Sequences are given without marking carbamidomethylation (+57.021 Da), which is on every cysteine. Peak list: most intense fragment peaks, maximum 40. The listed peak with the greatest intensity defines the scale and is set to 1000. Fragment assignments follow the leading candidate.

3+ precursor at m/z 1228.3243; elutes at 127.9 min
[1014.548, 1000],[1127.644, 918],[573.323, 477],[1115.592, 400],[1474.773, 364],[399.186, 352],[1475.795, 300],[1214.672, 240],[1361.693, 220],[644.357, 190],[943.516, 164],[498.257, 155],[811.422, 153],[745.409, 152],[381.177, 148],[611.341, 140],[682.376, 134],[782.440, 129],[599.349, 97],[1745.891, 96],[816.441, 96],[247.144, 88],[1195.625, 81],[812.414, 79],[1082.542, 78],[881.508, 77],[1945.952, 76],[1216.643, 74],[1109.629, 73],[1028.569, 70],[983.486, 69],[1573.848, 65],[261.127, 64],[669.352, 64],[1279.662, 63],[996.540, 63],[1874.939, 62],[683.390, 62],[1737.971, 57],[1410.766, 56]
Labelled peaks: 573.323 y5; 644.357 y6 +A; 745.409 y7 +T; 816.441 y8 +A; 1115.592 y11 +TPT; 1214.672 y12 +V; 1361.693 y13 +M[Oxidation]; 1474.773 y14 +L; 1573.848 y15 +V; 1745.891 y17 +N[Deamidated]G; 1874.939 y18 +E; 1945.952 y19 +A; 247.144 b2 +FV; 599.349 b6; 943.516 b10; 1014.548 b11 +A; 1127.644 b12 +I; 1737.971 b18; 996.540 b11-H2O; 1109.629 b12-H2O; 261.127 internal LM[Oxidation]; 399.186 internal PVSD; 498.257 internal PVSDV; 611.341 internal PVSDVL
Possible sequences: {"FVVGPVTSGVAIPVSDVLAEN[Deamidated]GVLM[Oxidation]VTPTATAPDLTK": "85%"}
Modifications: deamidation on N21 and oxidation on M25 | Formula: C165H272N38O54S | Precursor mass error: +2.3 ppm | Cleavages seen: 17 of 36 | Precursor neutral mass: 3681.951 Da

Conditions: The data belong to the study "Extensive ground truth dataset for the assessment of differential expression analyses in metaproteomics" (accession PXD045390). Cleavage enzyme: trypsin. These are HCD spectra acquired on Orbitrap Exploris 480.